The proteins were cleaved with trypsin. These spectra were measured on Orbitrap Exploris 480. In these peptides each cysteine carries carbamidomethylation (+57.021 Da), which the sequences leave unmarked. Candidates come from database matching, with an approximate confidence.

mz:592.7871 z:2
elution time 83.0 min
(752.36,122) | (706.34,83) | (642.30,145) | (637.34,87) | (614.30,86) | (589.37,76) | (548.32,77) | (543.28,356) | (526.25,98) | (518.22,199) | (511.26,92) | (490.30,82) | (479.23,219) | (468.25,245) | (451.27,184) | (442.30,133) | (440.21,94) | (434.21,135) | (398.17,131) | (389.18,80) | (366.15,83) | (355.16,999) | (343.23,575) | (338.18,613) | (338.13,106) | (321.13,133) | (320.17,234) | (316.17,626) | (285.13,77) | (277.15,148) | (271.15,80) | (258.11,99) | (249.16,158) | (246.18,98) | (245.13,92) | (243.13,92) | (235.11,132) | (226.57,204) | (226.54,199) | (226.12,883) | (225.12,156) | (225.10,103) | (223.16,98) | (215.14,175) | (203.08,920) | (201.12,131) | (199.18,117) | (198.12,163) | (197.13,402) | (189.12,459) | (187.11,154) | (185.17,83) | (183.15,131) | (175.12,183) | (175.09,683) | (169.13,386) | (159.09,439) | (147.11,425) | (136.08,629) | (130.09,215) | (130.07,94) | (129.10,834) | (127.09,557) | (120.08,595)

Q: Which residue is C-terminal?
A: Residue: glycine (G).

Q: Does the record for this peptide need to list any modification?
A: The answer is no.

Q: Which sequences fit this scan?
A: AMLYYPQELG
Conf.: firm

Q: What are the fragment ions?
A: imm Y = 136.08; a2 = 175.09; y2 = 189.12; b2 = 203.08; b3 = 316.17; int(PQE) = 355.16; int(YPQ) = 389.18; int(PQEL) = 468.25; b4 = 479.23; int(YPQE) = 518.22; y5-NH3 = 526.25; y5 = 543.28; a5 = 614.30; b5 = 642.30; y6 = 706.34

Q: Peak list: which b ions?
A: b2, b3, b4 and b5.